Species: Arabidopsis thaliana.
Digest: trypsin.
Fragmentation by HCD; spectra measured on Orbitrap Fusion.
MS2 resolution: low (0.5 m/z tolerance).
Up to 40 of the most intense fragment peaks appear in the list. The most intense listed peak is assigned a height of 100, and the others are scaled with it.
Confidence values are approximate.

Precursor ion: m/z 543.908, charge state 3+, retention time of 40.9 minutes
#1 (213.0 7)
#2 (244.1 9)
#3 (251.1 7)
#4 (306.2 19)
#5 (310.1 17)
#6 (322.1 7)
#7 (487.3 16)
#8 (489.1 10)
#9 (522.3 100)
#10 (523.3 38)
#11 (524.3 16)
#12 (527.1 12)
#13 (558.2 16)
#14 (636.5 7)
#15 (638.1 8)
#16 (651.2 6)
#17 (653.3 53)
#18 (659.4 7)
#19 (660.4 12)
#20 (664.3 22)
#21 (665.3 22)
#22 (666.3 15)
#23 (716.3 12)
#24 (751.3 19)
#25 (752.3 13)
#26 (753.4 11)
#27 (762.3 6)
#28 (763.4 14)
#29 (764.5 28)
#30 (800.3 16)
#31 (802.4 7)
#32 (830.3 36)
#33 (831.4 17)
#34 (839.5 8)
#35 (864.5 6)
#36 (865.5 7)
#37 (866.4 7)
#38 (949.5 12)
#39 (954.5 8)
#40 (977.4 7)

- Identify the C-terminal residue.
  Arginine, R.

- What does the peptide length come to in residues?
  Residues: 14.

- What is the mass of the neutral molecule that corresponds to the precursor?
  M = (m/z − 1.00728) × 3 = 1628.702 Da.

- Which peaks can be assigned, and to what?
  306.2 y2; 522.3 y4; 653.3 y5; 800.3 y6; 244.1 b2; 487.3 b4; 558.2 b5; 659.4 b6; 716.3 b7; 830.3 b8; 977.4 b9; 489.1 b9++; 523.3 y4 isotope; 831.4 b8 isotope

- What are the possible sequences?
  SRQDATGNFMSEMR
Estimated probability: 0.99